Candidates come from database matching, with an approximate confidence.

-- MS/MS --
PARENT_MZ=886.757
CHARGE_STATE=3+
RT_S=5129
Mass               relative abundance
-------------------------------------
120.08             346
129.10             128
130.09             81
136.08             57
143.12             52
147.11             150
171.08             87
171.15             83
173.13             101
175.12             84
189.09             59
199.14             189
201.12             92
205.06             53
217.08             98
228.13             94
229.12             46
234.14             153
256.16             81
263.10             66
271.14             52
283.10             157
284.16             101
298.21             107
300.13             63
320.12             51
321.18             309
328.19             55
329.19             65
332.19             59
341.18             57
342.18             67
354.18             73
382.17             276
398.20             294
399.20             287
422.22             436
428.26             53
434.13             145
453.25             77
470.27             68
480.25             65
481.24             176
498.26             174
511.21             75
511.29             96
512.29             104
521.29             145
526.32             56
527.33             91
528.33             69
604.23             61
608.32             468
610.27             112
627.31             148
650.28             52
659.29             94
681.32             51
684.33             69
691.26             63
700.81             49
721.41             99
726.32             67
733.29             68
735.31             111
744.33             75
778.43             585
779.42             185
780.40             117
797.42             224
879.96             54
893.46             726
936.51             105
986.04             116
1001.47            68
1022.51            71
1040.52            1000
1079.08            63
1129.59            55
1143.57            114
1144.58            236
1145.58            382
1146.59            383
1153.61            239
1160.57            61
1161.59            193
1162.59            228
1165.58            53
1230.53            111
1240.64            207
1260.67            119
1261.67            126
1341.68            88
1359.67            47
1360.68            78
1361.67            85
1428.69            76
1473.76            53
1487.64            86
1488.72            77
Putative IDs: {"VGNGAVEGLGM(ox)NDSTSLFDGLSVTSSK": "99%"}
Molecular formula: C110H180N30O44S
Theoretical neutral mass: 2657.2490 Da
Bond coverage: 21 of 26
Protein: VHS domain-containing protein (AXG93_3005s1230, A0A176WLE0)
Protein positions: 507-533
Peak annotations: imm. F at 120.08, a2+ at 129.10, y1-NH3+ at 130.09, y1+ at 147.11, internal ST-H2O at 171.08, internal SL-CO at 173.13, internal ST at 189.09, internal SL at 201.12, internal GM(ox) at 205.06, internal GAV at 228.13, internal VE at 229.12, y2+ at 234.14, internal FD at 263.10, b3+ at 271.14, internal GNGA at 300.13, internal FDG at 320.12, y3+ at 321.18, b5-NH3+ at 382.17, b5+ at 399.20, y4+ at 422.22, internal GM(ox)ND at 434.13, a6+ at 470.27, b6-H2O+ at 480.25, b6-NH3+ at 481.24, b6+ at 498.26, y5+ at 521.29, y6+ at 608.32, b7-NH3+ at 610.27, b7+ at 627.31, b8+ at 684.33, y7+ at 721.41, y8+ at 778.43, b9+ at 797.42, y9+ at 893.46, b11+ at 1001.47, y10-H2O+ at 1022.51, y10+ at 1040.52, y11+ at 1153.61, b13+ at 1230.53, y12+ at 1240.64, y13+ at 1341.68, b16-H2O+ at 1487.64

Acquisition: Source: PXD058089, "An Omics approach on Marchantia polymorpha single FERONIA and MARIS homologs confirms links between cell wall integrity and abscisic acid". Taxon: Marchantia polymorpha. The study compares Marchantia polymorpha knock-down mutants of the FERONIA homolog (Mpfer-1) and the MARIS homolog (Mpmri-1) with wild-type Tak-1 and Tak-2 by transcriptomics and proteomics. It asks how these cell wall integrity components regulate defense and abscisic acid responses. Conditions of this sample: run type: fraction series; material: thallus with rhizoids; pooled conditions: Tak-1, Tak-2, Mpfer-1, Mpmri-1; extract: strong cation exchange fractionation; fraction: SCX fraction 5. The peptides result from digestion with trypsin. The instrument was Q Exactive Plus, and the fragmentation method was HCD.